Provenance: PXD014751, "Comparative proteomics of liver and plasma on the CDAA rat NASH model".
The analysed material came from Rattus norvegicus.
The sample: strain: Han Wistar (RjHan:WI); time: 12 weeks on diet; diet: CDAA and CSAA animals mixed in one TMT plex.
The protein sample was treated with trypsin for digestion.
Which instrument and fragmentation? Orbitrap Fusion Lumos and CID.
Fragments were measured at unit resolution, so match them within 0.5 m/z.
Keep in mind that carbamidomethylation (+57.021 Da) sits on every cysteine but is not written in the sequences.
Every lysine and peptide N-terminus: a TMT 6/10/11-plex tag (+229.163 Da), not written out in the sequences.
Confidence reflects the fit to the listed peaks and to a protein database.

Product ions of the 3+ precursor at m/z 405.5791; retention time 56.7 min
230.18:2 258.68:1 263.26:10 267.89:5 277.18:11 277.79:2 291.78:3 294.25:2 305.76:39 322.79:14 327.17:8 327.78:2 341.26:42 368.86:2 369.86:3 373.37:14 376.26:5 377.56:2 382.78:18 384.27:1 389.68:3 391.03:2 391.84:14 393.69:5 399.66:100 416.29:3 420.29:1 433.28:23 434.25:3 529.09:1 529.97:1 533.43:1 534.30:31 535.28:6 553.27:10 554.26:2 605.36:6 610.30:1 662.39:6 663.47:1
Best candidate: VSHGATGK
Confidence in the match: 0.99
PTMs: only the fixed ones
Calculated monoisotopic mass: 1213.7185 Da
Precursor error: -2.5 ppm
Matched intensity: 80%
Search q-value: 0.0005
Source protein: Argininosuccinate synthase (Ass1, P09034)
Location: 114-121
Neutral mass: 1213.715 Da
Peptide ends: one end was not made by the enzyme
Residues whose order the peaks leave open: V1-H3
Fragment annotation:
b3(2+) 277.18
b4(2+) 305.76
y5-H2O(2+) 322.79
b5(2+) 341.26
y1 376.26
b6-H2O(2+) 382.78
b6(2+) 391.84
parent-H2O(3+) 399.66
y2 433.28
y2+i 434.25
y3 534.30
b3 553.27
b3+i 554.26
y4 605.36
b4 610.30
y5 662.39
y5+i 663.47